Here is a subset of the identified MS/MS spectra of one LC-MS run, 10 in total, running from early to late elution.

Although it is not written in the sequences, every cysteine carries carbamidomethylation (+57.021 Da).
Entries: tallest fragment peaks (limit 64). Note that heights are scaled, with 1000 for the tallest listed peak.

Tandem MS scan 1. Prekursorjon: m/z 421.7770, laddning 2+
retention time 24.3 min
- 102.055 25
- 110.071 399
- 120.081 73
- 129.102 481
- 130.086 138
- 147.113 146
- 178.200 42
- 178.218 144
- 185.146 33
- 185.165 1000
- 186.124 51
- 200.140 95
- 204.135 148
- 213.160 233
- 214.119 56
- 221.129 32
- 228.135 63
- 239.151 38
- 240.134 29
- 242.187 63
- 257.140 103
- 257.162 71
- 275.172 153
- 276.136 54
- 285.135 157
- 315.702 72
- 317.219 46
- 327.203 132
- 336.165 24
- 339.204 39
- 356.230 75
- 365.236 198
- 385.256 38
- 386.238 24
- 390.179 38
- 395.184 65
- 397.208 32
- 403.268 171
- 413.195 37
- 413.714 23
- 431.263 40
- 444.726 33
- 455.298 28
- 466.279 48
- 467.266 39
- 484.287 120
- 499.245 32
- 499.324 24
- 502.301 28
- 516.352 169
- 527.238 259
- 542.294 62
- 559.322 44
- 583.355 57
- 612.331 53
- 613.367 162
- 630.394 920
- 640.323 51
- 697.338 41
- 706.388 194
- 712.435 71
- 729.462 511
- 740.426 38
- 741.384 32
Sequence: IVNLKQK 99%
Mods: none
Elemental formula: C38H71N11O10
Theoretical neutral mass: 841.5385 Da
Annotation: y1-H2O = 129.102, y1-NH3 = 130.086, y1 = 147.113, a2 = 185.165, VN-CO internal = 186.124, NL-CO internal = 200.140, b2 = 213.160, VN internal = 214.119, NL internal = 228.135, LK internal = 242.187, y2-H2O = 257.162, y2 = 275.172, y5++ = 315.702, b3 = 327.203, NLK internal = 356.230, y6++ = 365.236, y3-H2O = 385.256, y3-NH3 = 386.238, y3 = 403.268, VNLK internal = 455.298, NLKQ internal = 484.287, y4-NH3 = 499.324, y4 = 516.352, y5-NH3 = 613.367, y5 = 630.394, y6-NH3 = 712.435, y6 = 729.462
Likely co-fragmented peptide: HFQNLGK, charge 2, m/z 422.23; its peaks: y2 = 204.135, b2 = 285.135, y3 = 317.219, b3 = 413.195, y4 = 431.263, b4 = 527.238, y5 = 559.322, b5 = 640.323, y6 = 706.388

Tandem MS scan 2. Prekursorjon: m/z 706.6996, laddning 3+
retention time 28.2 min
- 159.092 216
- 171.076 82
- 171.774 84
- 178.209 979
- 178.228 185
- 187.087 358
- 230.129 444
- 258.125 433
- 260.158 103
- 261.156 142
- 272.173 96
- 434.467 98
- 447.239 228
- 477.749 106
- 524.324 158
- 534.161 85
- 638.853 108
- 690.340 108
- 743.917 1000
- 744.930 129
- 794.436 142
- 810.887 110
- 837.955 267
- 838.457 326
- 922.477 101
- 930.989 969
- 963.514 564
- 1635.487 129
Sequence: AWGESTPLANKPGKQSGHPR 90%
Mods: none
Elemental formula: C92H144N30O28
Theoretical neutral mass: 2117.0766 Da
Annotation: imm(W) = 159.092, a2 = 230.129, b2 = 258.125, y2 = 272.173, y12++ = 638.853, y14++ = 743.917, y15++ = 794.436, y16++ = 837.955, y16++ 13C = 838.457, y18-NH3++ = 922.477, y18++ = 930.989, y9 = 963.514

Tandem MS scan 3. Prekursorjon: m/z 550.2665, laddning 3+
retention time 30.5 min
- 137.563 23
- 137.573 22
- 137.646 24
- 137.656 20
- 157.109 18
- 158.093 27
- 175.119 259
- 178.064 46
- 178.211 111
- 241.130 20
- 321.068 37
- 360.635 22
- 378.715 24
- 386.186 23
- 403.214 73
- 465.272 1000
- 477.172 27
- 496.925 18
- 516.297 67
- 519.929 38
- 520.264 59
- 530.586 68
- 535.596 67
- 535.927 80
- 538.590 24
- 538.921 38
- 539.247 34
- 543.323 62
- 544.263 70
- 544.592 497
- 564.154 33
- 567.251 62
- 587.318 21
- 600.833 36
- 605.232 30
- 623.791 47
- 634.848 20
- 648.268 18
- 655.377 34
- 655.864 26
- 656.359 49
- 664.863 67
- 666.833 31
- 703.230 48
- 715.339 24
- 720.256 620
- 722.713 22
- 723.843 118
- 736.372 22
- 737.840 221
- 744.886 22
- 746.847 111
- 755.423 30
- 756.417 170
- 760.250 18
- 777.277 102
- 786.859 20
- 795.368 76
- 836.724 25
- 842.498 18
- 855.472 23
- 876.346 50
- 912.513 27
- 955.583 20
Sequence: RCCQDGVTRLPMR 99%
Mods: only the fixed ones
Elemental formula: C64H113N25O20S3
Theoretical neutral mass: 1647.7756 Da
Annotation: y1-H2O = 157.109, y1-NH3 = 158.093, y1 = 175.119, CC internal = 321.068, b5++ = 360.635, y6-NH3++ = 378.715, y3-NH3 = 386.186, y3 = 403.214, y8++ = 465.272, b3 = 477.172, y4 = 516.297, precursor-H2O+++ = 544.263, precursor-NH3+++ = 544.592, CCQD internal = 564.154, b9++ = 567.251, b4 = 605.232, b10++ = 623.791, y5-NH3 = 655.377, y11++ = 666.833, b5-NH3 = 703.230, b5 = 720.256, b12++ = 737.840, y12++ = 746.847, y6-NH3 = 756.417, b6-NH3 = 760.250, b6 = 777.277, b7 = 876.346, y8-NH3 = 912.513

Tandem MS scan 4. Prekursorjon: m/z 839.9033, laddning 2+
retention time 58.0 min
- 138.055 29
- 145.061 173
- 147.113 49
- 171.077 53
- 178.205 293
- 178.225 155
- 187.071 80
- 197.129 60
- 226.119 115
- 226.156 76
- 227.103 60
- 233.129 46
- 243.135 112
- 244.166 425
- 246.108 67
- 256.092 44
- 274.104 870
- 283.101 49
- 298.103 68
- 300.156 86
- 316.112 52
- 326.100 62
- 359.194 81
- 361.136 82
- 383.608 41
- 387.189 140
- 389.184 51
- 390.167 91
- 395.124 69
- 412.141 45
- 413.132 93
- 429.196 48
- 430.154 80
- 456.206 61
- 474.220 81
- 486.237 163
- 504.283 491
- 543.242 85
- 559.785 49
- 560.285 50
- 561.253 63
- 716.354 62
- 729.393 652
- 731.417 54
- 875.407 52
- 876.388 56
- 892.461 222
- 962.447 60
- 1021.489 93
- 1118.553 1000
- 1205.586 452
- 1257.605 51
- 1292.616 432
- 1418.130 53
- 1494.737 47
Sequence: SGELSSPEYPQPYPK 99%
Mods: none
Elemental formula: C76H111N17O26
Theoretical neutral mass: 1677.7886 Da
Annotation: b2 = 145.061, y1 = 147.113, GE internal = 187.071, PQ internal = 226.119, y2-H2O = 226.156, PE internal = 227.103, EL internal = 243.135, y2 = 244.166, a3 = 246.108, b3-H2O = 256.092, b3 = 274.104, GEL internal = 300.156, a4 = 359.194, b4 = 387.189, YPQ internal = 389.184, PEY internal = 390.167, b5-H2O = 456.206, b5 = 474.220, YPQP internal = 486.237, y4 = 504.283, b6-H2O = 543.242, y9++ = 559.785, y9++ 13C = 560.285, b6 = 561.253, y6 = 729.393, y7 = 892.461, y9 = 1118.553, y10 = 1205.586, y11 = 1292.616

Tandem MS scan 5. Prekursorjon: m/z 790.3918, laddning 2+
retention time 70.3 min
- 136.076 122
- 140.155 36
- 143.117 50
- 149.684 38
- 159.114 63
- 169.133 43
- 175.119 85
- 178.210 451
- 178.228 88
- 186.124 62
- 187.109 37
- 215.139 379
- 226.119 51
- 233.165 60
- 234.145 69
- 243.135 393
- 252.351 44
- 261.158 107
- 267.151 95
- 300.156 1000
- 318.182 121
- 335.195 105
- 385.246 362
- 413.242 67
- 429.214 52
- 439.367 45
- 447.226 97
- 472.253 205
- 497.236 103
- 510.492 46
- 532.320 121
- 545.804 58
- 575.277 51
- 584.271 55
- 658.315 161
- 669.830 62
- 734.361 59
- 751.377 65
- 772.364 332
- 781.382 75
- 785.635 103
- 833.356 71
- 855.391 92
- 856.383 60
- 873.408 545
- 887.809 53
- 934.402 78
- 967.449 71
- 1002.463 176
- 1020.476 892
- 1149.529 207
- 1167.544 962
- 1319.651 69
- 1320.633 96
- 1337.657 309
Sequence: LEGLFFTNGEHTSK 99%
Mods: none
Elemental formula: C71H106N18O23
Theoretical neutral mass: 1578.7678 Da
Annotation: a2 = 215.139, y2 = 234.145, b2 = 243.135, b3 = 300.156, GLF internal = 318.182, y3 = 335.195, a4 = 385.246, b4 = 413.242, EGLF internal = 447.226, y4 = 472.253, y10-H2O++ = 575.277, y10++ = 584.271, y6 = 658.315, y7 = 772.364, precursor-H2O++ = 781.382, y8-H2O = 855.391, y8-NH3 = 856.383, y8 = 873.408, y9-H2O = 1002.463, y9 = 1020.476, y10-H2O = 1149.529, y10 = 1167.544, y12-H2O = 1319.651, y12-NH3 = 1320.633, y12 = 1337.657

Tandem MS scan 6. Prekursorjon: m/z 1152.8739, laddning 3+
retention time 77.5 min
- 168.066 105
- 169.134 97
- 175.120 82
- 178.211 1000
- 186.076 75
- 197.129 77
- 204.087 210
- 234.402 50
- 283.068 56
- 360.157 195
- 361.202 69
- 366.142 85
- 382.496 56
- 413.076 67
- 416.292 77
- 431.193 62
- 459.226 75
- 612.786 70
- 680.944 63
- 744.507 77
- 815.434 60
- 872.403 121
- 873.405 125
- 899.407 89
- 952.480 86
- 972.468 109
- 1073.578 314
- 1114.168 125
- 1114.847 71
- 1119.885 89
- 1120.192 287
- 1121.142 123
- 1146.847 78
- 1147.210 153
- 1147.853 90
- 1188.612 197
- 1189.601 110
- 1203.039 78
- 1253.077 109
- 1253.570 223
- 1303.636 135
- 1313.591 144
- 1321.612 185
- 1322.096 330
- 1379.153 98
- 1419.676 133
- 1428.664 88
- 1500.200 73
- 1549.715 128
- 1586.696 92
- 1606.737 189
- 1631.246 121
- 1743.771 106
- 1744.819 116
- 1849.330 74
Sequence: VPFDAATLHTSTAMAAQHGMDDDGTGQKQIWR 90%
Mods: none
Elemental formula: C147H226N44O49S2
Theoretical neutral mass: 3455.5987 Da
Annotation: a2 = 169.134, y1 = 175.120, b2 = 197.129, PFD internal = 360.157, y2 = 361.202, PFDA internal = 431.193, b4 = 459.226, b8 = 815.434, y15++ = 872.403, b9 = 952.480, y9 = 1073.578, precursor-NH3+++ = 1147.210, y10 = 1188.612, y23++ = 1253.077, y23++ 13C = 1253.570, y11 = 1303.636, y24++ = 1321.612, y26-H2O++ = 1419.676, y26++ = 1428.664, y13 = 1549.715, y14 = 1606.737, y15 = 1743.771

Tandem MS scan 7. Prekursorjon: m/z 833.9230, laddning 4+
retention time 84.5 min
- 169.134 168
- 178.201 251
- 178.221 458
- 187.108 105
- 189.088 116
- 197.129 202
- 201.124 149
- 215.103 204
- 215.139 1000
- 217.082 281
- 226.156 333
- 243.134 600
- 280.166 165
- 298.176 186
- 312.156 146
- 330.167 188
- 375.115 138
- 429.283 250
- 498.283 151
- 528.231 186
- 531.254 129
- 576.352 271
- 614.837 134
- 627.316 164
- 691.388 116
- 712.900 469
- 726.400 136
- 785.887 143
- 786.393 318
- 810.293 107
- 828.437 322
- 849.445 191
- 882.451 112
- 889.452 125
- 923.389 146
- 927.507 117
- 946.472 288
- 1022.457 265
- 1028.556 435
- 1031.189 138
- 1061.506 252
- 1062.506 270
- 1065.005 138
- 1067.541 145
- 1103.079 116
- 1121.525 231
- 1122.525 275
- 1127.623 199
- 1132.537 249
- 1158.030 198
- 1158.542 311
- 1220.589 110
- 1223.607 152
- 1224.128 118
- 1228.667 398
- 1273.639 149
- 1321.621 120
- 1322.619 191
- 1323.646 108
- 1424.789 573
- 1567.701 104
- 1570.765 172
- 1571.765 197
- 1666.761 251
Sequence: LESEETVVLEAHDANGDVPVTVTVHDFPGKK 90%
Mods: none
Elemental formula: C146H230N38O51
Theoretical neutral mass: 3331.6572 Da
Annotation: a2 = 215.139, b2 = 243.134, y5-NH3++ = 280.166, PVT internal = 298.176, b3-H2O = 312.156, b3 = 330.167, y4 = 429.283, y5 = 576.352, y11++ = 614.837, y13++ = 712.900, y7 = 828.437, y8 = 927.507, y9 = 1028.556, y10 = 1127.623, y11 = 1228.667, y13 = 1424.789

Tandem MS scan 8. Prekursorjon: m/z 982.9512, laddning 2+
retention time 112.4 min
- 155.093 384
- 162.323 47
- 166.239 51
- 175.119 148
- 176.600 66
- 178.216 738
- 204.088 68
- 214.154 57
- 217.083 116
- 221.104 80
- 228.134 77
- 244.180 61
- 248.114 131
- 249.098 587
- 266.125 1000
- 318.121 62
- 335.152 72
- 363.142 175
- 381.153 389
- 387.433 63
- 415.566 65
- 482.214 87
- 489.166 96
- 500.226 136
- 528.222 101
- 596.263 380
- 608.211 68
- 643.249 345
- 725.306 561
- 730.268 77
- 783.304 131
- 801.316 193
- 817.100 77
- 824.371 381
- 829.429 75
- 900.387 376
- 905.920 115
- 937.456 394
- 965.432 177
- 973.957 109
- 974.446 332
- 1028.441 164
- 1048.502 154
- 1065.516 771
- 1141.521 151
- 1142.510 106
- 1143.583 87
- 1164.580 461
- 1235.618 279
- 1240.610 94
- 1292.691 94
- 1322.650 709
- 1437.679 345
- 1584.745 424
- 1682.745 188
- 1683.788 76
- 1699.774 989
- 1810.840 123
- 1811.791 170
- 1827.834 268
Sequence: HQDFDSAVQLVENFCR 99%
Mods: only the fixed ones
Elemental formula: C84H125N25O28S
Theoretical neutral mass: 1963.8847 Da
Annotation: y1 = 175.119, VQ internal = 228.134, b2-H2O = 248.114, b2-NH3 = 249.098, b2 = 266.125, y2-NH3 = 318.121, y2 = 335.152, b3-H2O = 363.142, b3 = 381.153, y3 = 482.214, a4 = 500.226, b4 = 528.222, y4 = 596.263, b5 = 643.249, y5 = 725.306, b6 = 730.268, b7-H2O = 783.304, b7 = 801.316, y6 = 824.371, b8 = 900.387, y15-NH3++ = 905.920, y7 = 937.456, precursor-H2O++ = 973.957, precursor-NH3++ = 974.446, b9 = 1028.441, y8-NH3 = 1048.502, y8 = 1065.516, b10 = 1141.521, y9 = 1164.580, y10 = 1235.618, b11 = 1240.610, y11 = 1322.650, y12 = 1437.679, y13 = 1584.745, y14-NH3 = 1682.745, y14 = 1699.774, y15 = 1827.834

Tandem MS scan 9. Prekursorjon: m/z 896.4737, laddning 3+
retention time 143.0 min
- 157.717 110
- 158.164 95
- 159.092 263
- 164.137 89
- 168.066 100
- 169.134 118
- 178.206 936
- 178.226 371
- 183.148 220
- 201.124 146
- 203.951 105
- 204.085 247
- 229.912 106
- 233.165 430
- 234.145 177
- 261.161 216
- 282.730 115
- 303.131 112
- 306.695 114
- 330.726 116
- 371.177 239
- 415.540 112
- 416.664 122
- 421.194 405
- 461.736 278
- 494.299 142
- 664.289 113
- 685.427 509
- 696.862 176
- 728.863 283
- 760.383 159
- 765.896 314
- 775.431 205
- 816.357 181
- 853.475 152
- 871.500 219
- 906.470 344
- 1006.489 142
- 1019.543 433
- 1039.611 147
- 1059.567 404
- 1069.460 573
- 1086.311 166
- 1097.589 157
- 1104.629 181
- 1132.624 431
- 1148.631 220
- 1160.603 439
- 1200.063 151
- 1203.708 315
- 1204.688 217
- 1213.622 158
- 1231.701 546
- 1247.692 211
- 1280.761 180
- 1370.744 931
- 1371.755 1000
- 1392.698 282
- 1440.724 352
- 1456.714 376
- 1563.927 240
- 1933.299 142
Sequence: FNRPFLMIIVPM(+15.99)DTQNIFFISK 90%
Mods: oxidation on M12
Elemental formula: C127H195N29O31S2
Theoretical neutral mass: 2686.4015 Da
Annotation: y2 = 234.145, y4 = 494.299, y12-CH4SO++ = 696.862, y12++ = 728.863, b6 = 775.431, b7 = 906.470, b8 = 1019.543, y9 = 1097.589, b9 = 1132.624, a10 = 1203.708, b10 = 1231.701, y12 = 1456.714
Likely co-fragmented peptide: FICPLTGMWPINTLK, charge 2, m/z 895.97; its peaks: b2 = 261.161, b3 = 421.194, y6 = 685.427, y7 = 871.500, y9 = 1059.567, y12 = 1370.744

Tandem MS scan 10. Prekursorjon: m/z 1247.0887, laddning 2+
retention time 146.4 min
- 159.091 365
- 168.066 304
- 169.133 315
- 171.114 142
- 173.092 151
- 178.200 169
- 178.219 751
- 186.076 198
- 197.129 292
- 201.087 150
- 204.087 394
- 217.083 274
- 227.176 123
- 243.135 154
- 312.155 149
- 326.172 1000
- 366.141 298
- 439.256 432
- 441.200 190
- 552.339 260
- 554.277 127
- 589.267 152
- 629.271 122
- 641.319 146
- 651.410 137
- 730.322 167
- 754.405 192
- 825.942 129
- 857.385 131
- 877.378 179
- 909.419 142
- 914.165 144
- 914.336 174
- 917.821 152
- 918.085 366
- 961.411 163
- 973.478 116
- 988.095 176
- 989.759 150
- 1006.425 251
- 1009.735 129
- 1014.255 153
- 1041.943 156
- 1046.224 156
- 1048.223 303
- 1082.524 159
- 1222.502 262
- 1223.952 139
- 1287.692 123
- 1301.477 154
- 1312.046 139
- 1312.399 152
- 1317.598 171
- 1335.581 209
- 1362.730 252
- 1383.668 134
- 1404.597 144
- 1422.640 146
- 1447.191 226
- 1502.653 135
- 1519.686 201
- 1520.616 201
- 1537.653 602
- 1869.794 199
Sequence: SSWGPNTFESELSDPVELLVAES 90%
Mods: none
Elemental formula: C110H165N25O41
Theoretical neutral mass: 2492.1595 Da
Annotation: imm(W) = 159.091, y2-H2O = 217.083, DPV internal = 312.155, PVE internal = 326.172, PVEL internal = 439.256, DPVE internal = 441.200, PVELL internal = 552.339, PNTFE internal = 589.267, b6 = 629.271, PVELLV internal = 651.410, b7 = 730.322, b8 = 877.378, b9 = 1006.425, b11 = 1222.502, b12-H2O = 1317.598, b12 = 1335.581, b13-H2O = 1404.597, b13 = 1422.640, b14-NH3 = 1520.616, b14 = 1537.653

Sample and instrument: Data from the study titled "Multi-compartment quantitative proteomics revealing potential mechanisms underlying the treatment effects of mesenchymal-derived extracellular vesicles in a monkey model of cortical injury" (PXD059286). This sample is of Macaca mulatta origin. Proteins were digested with trypsin. The instrument in this experiment was Orbitrap Fusion Lumos; ions were fragmented by HCD.